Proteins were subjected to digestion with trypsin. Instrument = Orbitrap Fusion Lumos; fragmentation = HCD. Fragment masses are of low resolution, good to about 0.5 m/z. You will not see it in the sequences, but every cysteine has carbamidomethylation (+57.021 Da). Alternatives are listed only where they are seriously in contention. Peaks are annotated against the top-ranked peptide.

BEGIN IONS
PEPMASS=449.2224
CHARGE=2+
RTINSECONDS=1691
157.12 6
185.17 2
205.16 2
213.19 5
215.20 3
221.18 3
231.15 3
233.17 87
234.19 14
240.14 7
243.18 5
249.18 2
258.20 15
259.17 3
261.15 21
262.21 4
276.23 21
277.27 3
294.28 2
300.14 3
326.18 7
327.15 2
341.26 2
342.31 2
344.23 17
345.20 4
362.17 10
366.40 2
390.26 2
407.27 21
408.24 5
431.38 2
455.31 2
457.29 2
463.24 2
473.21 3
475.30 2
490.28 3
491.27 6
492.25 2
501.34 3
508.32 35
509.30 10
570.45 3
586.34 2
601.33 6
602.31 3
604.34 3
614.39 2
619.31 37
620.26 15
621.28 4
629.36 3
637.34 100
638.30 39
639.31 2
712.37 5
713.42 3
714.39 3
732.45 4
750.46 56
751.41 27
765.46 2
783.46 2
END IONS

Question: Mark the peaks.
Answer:
233.17 a2
243.18 b2-H2O
258.20 y2-H2O
261.15 b2
276.23 y2
362.17 a3
407.27 y3
408.24 y3 isotope
473.21 b4-H2O
490.28 y4-H2O
508.32 y4
509.30 y4 isotope
604.34 b5-H2O
637.34 y5
638.30 y5 isotope
732.45 y6-H2O
750.46 y6
751.41 b6

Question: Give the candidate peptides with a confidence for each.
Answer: FLETMEK (confidence 99%)

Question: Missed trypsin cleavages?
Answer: Missed cleavages: none.